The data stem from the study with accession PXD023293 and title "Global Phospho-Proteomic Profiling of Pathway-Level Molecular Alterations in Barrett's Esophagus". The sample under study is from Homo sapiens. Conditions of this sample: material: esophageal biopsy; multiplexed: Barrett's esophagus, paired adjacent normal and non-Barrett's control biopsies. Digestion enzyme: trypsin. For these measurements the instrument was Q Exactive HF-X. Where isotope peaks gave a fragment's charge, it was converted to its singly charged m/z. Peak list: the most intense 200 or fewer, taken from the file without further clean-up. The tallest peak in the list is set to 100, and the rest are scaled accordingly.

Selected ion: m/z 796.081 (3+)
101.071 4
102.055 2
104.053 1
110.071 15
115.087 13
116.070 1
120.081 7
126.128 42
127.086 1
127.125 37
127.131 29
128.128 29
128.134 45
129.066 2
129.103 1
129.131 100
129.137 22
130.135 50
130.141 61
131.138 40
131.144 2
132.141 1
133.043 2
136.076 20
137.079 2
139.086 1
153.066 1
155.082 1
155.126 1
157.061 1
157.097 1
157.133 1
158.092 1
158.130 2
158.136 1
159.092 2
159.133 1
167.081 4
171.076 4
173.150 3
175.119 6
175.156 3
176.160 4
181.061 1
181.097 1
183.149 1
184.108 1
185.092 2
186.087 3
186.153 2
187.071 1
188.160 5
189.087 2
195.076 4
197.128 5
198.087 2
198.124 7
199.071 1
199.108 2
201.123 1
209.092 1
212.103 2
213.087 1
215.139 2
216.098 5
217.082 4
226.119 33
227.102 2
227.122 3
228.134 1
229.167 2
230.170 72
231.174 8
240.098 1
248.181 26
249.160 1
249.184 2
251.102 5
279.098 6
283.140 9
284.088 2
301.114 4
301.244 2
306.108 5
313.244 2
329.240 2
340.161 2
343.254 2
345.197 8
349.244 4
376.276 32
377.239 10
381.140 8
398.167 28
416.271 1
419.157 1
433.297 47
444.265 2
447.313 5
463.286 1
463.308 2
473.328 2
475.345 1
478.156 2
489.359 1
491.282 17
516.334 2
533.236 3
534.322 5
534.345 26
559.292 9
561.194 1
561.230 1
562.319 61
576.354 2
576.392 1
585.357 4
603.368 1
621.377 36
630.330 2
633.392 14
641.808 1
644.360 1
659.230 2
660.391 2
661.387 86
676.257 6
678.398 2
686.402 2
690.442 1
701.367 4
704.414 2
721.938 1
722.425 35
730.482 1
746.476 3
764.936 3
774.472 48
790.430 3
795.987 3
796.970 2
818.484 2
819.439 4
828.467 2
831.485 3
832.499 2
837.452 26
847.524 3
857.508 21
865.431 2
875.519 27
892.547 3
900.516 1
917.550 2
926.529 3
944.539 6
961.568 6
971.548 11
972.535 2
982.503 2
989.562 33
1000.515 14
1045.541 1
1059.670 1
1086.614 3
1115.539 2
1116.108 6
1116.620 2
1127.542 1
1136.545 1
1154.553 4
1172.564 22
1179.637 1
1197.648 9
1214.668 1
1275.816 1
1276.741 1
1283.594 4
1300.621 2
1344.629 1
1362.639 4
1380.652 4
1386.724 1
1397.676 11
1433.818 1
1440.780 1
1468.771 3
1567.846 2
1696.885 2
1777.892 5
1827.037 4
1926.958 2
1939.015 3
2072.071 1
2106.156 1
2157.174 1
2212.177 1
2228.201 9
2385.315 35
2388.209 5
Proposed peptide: (+229.16)-FNAVLTNPQGDYDTSTGK(+229.16), probability 0.99
Calculated monoisotopic mass: 2385.2218 Da
Matched intensity: 80%
Bond coverage: 17 of 17
Protein: Complement C1q subcomponent subunit C (C1QC, P02747)
Residues whose order the peaks leave open: none
Assignments: 376.276 y1 | 433.297 y2 | 534.345 y3 | 621.377 y4 | 722.425 y5 | 837.452 y6 | 1000.515 y7 | 1115.539 y8 | 1172.564 y9 | 1300.621 y10 | 1397.676 y11 | 377.239 b1 | 491.282 b2 | 562.319 b3 | 661.387 b4 | 774.472 b5 | 875.519 b6 | 989.562 b7 | 1086.614 b8 | 1214.668 b9 | 1386.724 b11 | 416.271 y2-17 | 516.334 y3-18 | 603.368 y4-18 | 704.414 y5-18 | 819.439 y6-18 | 982.503 y7-18 | 1154.553 y9-18 | 1283.594 y10-17 | 641.808 y10-18(2+) | 1380.652 y11-17 | 644.360 b4-17 | 857.508 b6-18 | 971.548 b7-18 | 972.535 b7-17 | 1197.648 b9-17 | 349.244 a1 | 463.286 a2 | 534.322 a3 | 633.392 a4 | 746.476 a5 | 847.524 a6 | 961.568 a7 | 158.092 int NA-28 | 171.076 int TS-18 | 184.108 int NP-28 | 186.087 int NA | 189.087 int TS | 197.128 int LT-18 | 198.087 int TN-18 | 198.124 int PQ-28 | 199.071 int DT-18 | 212.103 int NP | 215.139 int LT | 216.098 int TN | 217.082 int DT | 226.119 int PQ | 251.102 int DY-28 | 279.098 int DY | 283.140 int PQG | 301.114 int QGD | 340.161 int NPQ | 398.167 int PQGD | 561.230 int PQGDY | 676.257 int PQGDYD | 101.071 Q immonium | 120.081 F immonium | 136.076 Y immonium | 230.170 whole tag | 126.128 reporter | 127.125 reporter | 127.131 reporter | 128.128 reporter | 128.134 reporter | 129.131 reporter | 129.137 reporter | 130.135 reporter | 130.141 reporter | 131.138 reporter | 131.144 reporter | 132.141 reporter+i | 137.079 Y immonium+i | 227.122 int PQ+i | 231.174 whole tag+i